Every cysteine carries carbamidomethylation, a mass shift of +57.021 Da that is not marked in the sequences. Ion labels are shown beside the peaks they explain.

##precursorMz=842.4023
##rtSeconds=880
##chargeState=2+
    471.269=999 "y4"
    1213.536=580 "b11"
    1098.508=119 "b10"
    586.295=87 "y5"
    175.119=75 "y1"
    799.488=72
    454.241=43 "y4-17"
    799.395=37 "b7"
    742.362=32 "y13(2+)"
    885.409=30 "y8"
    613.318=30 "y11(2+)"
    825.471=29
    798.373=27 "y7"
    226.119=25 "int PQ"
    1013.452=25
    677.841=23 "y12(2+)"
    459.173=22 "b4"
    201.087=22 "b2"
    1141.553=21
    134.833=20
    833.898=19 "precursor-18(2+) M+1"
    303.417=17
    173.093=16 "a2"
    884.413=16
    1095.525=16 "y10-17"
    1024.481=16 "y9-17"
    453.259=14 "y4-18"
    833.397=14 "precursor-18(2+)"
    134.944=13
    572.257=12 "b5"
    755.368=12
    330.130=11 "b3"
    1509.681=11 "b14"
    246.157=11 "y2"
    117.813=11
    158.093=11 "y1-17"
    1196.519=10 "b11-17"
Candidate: AEEELARSPDDPQAR (confidence 99%)
Monoisotopic mass: 1682.7860 Da
Precursor error: +2.4 ppm
Bonds covered: 10 of 14
Taxon: Candidatus Nitrospira
Precursor neutral mass: 1682.790 Da
Order taken from the database: A1-E2, A6-R7, P9-D10, P12-Q13

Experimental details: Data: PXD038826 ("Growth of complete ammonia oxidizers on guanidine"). The sample under study is from Candidatus Nitrospira inopinata. Proteins were cut into peptides with trypsin. Which instrument and fragmentation? Q Exactive HF and HCD.